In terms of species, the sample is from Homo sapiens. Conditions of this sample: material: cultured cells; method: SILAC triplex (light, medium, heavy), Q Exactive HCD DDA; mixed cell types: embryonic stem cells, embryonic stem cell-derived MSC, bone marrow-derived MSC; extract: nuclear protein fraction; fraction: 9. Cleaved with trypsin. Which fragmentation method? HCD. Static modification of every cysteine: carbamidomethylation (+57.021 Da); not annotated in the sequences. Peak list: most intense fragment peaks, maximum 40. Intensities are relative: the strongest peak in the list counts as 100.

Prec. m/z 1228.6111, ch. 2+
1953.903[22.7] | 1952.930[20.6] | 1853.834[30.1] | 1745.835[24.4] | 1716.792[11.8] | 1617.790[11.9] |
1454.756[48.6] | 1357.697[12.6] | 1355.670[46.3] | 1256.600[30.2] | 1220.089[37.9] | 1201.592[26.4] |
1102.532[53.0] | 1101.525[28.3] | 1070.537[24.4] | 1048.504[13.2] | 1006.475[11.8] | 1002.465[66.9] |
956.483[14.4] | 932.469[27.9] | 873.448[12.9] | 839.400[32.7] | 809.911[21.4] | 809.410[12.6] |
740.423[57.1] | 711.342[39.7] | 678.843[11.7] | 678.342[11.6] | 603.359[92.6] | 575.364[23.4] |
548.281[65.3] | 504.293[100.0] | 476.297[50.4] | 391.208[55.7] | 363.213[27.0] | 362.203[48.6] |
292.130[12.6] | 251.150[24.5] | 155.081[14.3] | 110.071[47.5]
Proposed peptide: GPVHIVHSENWVVYQYWNTK (prob. 99%)
Mods: none
Formula: C116H162N30O30
Monoisotopic mass: 2455.2073 Da
Matched intensity: 86%
Backbone bonds with an ion: 14 of 19
Species: Homo sapiens
Fragment ions:
ion	m/z
imm(H)	110.071
b(2)	155.081
HI internal	251.150
YQ internal	292.130
y(3)	362.203
a(4)	363.213
b(4)	391.208
a(5)	476.297
b(5)	504.293
y(4)	548.281
a(6)	575.364
b(6)	603.359
b(12)++	678.342
b(12)++ M+1	678.843
y(5)	711.342
b(7)	740.423
b(14)++	809.410
b(14)++ M+1	809.911
y(6)	839.400
b(15)++	873.448
b(9)	956.483
y(7)	1002.465
b(10)	1070.537
y(8)	1101.525
precursor-NH3++	1220.089
b(11)	1256.600
b(12)	1355.670
b(13)	1454.756
b(14)	1617.790
y(13)	1716.792
y(14)	1853.834
y(15)	1952.930